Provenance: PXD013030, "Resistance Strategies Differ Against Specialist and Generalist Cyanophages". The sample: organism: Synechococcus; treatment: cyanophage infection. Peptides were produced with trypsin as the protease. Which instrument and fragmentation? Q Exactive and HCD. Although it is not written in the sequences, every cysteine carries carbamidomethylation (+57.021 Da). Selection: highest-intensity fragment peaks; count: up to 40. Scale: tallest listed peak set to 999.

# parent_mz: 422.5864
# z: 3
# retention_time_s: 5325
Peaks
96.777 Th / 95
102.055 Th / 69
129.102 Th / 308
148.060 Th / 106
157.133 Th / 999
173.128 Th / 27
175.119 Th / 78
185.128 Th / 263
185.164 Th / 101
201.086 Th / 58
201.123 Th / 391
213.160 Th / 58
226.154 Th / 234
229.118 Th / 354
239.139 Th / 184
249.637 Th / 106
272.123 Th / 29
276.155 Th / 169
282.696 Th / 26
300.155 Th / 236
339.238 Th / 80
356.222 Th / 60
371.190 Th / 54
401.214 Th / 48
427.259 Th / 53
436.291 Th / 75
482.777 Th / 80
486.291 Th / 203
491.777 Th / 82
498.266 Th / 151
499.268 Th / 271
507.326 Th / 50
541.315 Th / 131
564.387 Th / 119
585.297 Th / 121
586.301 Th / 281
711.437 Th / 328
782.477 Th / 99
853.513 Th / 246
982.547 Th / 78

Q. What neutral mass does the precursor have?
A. 1264.737 Da, obtained as 3 × (m/z − 1.00728).

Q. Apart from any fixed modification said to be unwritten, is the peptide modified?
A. No, nothing to report.

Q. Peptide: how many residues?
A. Peptide length = 12 residues.

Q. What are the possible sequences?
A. {"ALVEAAPKPIKE": "confident, 99%"}

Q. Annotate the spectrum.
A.
- 102.055: imm E
- 148.060: y_1
- 157.133: a_2
- 185.128: b_2
- 185.164: int. LV-CO
- 201.086: int. EA
- 201.123: int. VE-CO
- 213.160: int. LV
- 226.154: int. PK
- 229.118: int. VE
- 272.123: int. EAA
- 276.155: y_2
- 300.155: int. VEA
- 339.238: int. KPI
- 356.222: y_6(2+)
- 371.190: int. VEAA
- 427.259: y_8(2+)
- 436.291: int. PKPI
- 482.777: y_9-H2O(2+)
- 486.291: y_4
- 491.777: y_9(2+)
- 541.315: y_10(2+)
- 564.387: int. PKPIK
- 711.437: y_6
- 782.477: y_7
- 853.513: y_8
- 982.547: y_9

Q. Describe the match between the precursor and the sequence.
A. Since the calculated m/z is 422.5870, the error works out to -1.4 ppm.

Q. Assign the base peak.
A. It is a_2 at m/z 157.133: the first 2 residues (AL), charge 1+, minus CO.

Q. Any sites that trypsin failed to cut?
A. Yes: after K11 (1 in all).

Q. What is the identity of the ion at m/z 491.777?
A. For m/z 491.777, the assignment is y_9(2+): the last 9 residues (EAAPKPIKE), charge 2+.